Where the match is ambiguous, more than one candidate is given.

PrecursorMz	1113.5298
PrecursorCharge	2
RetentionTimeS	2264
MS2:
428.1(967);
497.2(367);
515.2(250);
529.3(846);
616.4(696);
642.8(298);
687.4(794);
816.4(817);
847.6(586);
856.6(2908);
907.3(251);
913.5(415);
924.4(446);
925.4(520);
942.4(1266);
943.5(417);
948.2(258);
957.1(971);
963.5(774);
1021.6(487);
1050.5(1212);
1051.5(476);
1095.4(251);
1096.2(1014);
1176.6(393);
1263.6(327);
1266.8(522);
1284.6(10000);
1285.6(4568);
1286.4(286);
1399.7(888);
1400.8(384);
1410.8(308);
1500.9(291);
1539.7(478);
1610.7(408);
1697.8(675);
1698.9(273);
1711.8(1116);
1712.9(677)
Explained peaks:
497.2  b(5)-H2O
515.2  b(5)
529.3  y(5)
616.4  y(6)
642.8  y(12)++
687.4  y(7)
816.4  y(8)
856.6  y(16)++
913.5  y(17)++
924.4  b(9)-H2O
925.4  b(9)-NH3
942.4  b(9)
943.5  b(9) 13C
957.1  y(18)++
963.5  y(9)
1050.5  y(10)
1051.5  y(10) 13C
1176.6  b(11)
1263.6  b(12)
1284.6  y(12)
1285.6  y(12) 13C
1399.7  y(13)
1400.8  y(13) 13C
1410.8  b(13)
1500.9  y(14)
1539.7  b(14)
1610.7  b(15)
1697.8  b(16)
1698.9  b(16) 13C
1711.8  y(16)
1712.9  y(16) 13C
Matches: {"AIESNPNTDPHSFEASPSVAR": 0.99}
Modifications: none
Chemical formula: C94H144N28O35
Share of listed intensity explained: 88%
Neutral mass: 2225.045 Da

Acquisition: The sample is from Acidithiobacillus caldus. Conditions of this sample: strain: DSM 8584; genome: GCF_000175575.2; setting: axenic continuous culture, 38 °C; medium: Mackintosh basal salt medium with 5 mM potassium tetrathionate, pH 2.0. The protease here was trypsin. Acquired on LTQ Orbitrap Elite with CID. MS2 resolution: low (0.5 m/z tolerance).